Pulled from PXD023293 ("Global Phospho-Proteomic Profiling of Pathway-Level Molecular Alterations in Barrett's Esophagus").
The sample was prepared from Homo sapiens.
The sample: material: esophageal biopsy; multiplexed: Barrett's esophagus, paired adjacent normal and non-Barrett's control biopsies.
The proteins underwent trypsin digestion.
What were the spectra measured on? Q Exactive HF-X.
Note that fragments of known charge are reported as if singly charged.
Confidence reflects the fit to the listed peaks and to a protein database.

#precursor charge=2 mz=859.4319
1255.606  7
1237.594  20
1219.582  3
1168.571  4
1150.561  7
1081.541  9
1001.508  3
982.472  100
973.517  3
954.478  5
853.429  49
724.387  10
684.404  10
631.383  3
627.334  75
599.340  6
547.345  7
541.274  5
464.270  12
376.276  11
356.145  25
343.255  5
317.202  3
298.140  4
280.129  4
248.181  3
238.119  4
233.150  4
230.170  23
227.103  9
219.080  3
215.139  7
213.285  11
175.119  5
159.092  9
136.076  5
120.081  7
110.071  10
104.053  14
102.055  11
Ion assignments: b6 (982.472), b3 (627.334), b5 (853.429), int PEE (356.145), whole tag (230.170), b9-H2O (1237.594), imm. M (104.053), b2 (464.270), y1-H2O (102.055), b4 (724.387), int PE (227.103), b7 (1081.541), imm. F (120.081), b8-H2O (1150.561), b9 (1255.606), y2-H2O (215.139), a3 (599.340), imm. Y (136.076), a6 (954.478), b8 (1168.571), y2 (233.150), b1 (317.202), int SM (219.080)
Candidates:
1. [TMT6plex]-SFYPEEVSSMVLT (0.99)
PTMs: a TMT 6/10/11-plex tag on the N-terminus | Chemical formula: C75[13C]4H121N14[15N]O25S | Theoretical neutral mass: 1716.8483 Da | Precursor mass error: +0.5 ppm | Protein match: Heat shock cognate 71 kDa protein (HSPA8, P11142) | Protein positions: 113-125 | Protein's organism: Homo sapiens | Measured neutral mass: 1716.849 Da | Peptide ends: one end was not made by the enzyme | Order not fixed by the main ion series: M10-V11, L12-T13